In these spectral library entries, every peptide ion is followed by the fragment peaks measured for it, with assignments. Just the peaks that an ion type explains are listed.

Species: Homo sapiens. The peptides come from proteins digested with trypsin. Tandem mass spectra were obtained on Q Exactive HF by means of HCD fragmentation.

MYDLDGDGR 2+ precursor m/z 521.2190
104.053/27 [M immonium];
136.076/100 [Y immonium];
175.119/30 [y1];
232.140/26 [y2];
267.116/52 [a2];
404.189/19 [y4];
410.136/9 [b3];
519.211/12 [y5];
523.224/8 [b4];
632.300/19 [y6];
747.327/38 [y7];
910.390/16 [y8]
Confidence in the match: 0.99

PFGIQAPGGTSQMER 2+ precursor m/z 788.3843
101.071/4 [Q immonium];
120.081/3 [F immonium];
143.118/3 [GI-CO internal];
171.113/8 [GI internal];
172.108/3 [QA-CO internal];
175.119/11 [y1];
200.103/3 [QA internal];
217.133/28 [a2];
242.150/6 [IQ internal];
245.128/17 [b2];
299.171/8 [GIQ internal];
302.150/47 [b3];
387.239/30 [a4];
415.234/16 [b4];
481.723/5 [y9++];
515.299/3 [a5];
525.287/2 [b5-H2O];
543.292/12 [b5];
586.335/6 [a6];
614.330/13 [b6];
962.435/100 [y9];
1033.472/41 [y10];
1143.526/3 [y11-H2O];
1144.503/9 [y11-NH3];
1161.531/31 [y11];
1274.623/3 [y12];
1331.630/15 [y13];
1478.708/2 [y14]
Confidence in the match: 0.99

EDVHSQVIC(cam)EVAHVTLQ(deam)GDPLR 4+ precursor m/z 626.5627
101.071/15 [Q immonium];
102.055/17 [a1];
110.072/29 [H immonium];
133.043/17 [C(cam) immonium];
175.119/26 [y1];
193.131/11 [y3++];
385.255/100 [y3];
389.148/8 [C(cam)EV internal];
500.280/8 [y4];
557.303/30 [y5];
678.282/29 [b6-H2O];
686.349/13 [y6];
696.296/32 [b6];
718.381/8 [y13++];
777.354/26 [b7-H2O];
795.362/42 [b7];
798.395/30 [y14++];
799.417/16 [y7];
843.895/7 [b15-H2O++];
854.933/10 [y15++];
900.479/27 [y8];
909.442/7 [b16++];
999.559/18 [y9];
1136.598/13 [y10]
Confidence in the match: 0.99

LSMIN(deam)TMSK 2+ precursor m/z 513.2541
104.053/100 [M immonium];
129.102/100 [y1-H2O];
130.086/61 [y1-NH3];
147.113/89 [y1];
173.128/97 [a2];
201.123/64 [b2];
234.145/44 [y2];
314.153/20 [b3-H2O];
365.184/26 [y3];
466.232/42 [y4];
581.259/68 [y5];
694.342/74 [y6];
825.389/70 [y7]
Confidence in the match: 0.99